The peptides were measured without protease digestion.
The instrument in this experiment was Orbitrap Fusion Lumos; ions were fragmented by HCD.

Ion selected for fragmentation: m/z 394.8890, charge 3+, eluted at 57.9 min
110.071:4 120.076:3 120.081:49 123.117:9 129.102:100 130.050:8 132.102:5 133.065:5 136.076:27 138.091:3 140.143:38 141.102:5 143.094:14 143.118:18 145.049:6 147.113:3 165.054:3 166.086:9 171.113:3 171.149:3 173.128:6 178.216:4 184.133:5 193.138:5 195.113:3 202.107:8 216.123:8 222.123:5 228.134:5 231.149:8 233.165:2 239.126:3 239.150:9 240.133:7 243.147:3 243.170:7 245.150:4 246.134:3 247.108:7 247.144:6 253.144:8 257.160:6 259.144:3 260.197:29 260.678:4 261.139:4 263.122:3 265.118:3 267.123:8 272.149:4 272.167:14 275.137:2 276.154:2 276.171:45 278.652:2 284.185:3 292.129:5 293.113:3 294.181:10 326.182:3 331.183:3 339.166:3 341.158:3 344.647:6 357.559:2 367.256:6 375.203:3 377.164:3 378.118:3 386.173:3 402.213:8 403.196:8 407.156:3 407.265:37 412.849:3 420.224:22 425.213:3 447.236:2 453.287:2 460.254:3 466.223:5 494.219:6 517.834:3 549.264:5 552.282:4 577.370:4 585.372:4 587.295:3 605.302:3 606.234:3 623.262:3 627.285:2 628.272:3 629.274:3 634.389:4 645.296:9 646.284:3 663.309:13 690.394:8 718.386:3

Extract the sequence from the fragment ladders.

With m/z 394.8890 and charge 3+, the precursor has a neutral mass of 1181.645 Da.

From the C-terminus, the y series, with water plus one proton (19.018) as its origin:
y1 132.102: +113.084 = L/I
y2 260.197: +128.095 = K
y3 407.265: +147.068 = F
y5 577.370: +170.105 = a gap that fits A + V, or G + L/I (order open)
y6 634.389: +57.019 = G
Last y -> MH+ (whole peptide): 548.26 = residues left unassigned

We read the b series from the N-terminus, starting from a proton (1.007):
b2 257.160: +256.153 = a gap that fits K + Q (order open)
b3 420.224: +163.064 = Y
b4 549.264: +129.040 = E
b ion 663.309: +114.045 = perhaps N, or G + G

Across the two ladders, b 663.309 to the complement of y 577.370: 57.02 = G
Across the two ladders, b 663.309 to the complement of y 407.265: 113.09 = L/I

These singly charged ions give only part of the sequence: [256.153 Da]YEGGLFKL. I and L are not distinguished.

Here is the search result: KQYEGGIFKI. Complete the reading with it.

- KQ: calculated 256.154, observed 256.153
Calculated mass 1181.644 Da; observed 1181.645 Da.

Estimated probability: 99%
Labelled peaks: y(1) = 132.10, y(2) = 260.20, y(3) = 407.27, y(4)++ = 260.68, y(5) = 577.37, y(6) = 634.39, b(2) = 257.16, b(3) = 420.22, b(4) = 549.26, b(4)++ = 275.14, b(6) = 663.31, y(2)-NH3 = 243.17, b(2)-H2O = 239.15, b(2)-NH3 = 240.13, b(2)-H2O++ = 120.08, b(3)-H2O = 402.21, b(3)-NH3 = 403.20, b(6)-H2O = 645.30, b(6)-NH3 = 646.28, int GGI = 228.13, int GGIF = 375.20, int YEGG = 407.16, immonium Y = 136.08